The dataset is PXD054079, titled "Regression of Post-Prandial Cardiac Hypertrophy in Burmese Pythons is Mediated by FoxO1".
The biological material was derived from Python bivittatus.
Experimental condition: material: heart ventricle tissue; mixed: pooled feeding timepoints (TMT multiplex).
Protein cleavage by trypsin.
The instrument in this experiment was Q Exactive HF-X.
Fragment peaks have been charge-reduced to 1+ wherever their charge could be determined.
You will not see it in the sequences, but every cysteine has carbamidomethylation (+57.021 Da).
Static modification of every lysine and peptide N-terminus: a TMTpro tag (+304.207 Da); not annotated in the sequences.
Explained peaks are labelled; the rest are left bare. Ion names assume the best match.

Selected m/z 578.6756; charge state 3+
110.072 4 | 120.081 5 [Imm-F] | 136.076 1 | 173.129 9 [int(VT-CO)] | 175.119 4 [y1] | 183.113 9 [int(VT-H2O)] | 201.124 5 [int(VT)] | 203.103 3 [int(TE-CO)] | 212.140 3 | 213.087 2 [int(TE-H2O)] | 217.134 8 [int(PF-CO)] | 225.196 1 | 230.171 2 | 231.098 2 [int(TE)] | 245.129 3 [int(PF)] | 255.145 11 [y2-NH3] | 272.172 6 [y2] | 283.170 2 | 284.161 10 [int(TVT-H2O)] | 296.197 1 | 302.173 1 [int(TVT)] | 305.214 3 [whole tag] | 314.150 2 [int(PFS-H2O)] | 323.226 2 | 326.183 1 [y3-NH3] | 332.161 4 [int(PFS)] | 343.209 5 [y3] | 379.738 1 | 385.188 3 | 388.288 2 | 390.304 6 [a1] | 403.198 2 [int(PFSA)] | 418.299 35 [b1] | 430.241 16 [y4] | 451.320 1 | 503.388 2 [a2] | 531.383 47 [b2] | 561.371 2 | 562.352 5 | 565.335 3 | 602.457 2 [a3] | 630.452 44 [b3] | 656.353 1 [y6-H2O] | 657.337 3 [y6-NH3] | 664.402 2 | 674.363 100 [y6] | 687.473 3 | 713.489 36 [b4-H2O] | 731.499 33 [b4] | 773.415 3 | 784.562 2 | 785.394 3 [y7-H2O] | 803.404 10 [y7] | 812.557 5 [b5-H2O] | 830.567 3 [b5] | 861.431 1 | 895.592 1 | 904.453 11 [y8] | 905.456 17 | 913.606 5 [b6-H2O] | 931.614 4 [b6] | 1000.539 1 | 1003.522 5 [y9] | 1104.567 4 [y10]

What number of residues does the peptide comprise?
The peptide is 13 residues long.

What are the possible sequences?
{"IIVTVTEPFSAPR": 0.99}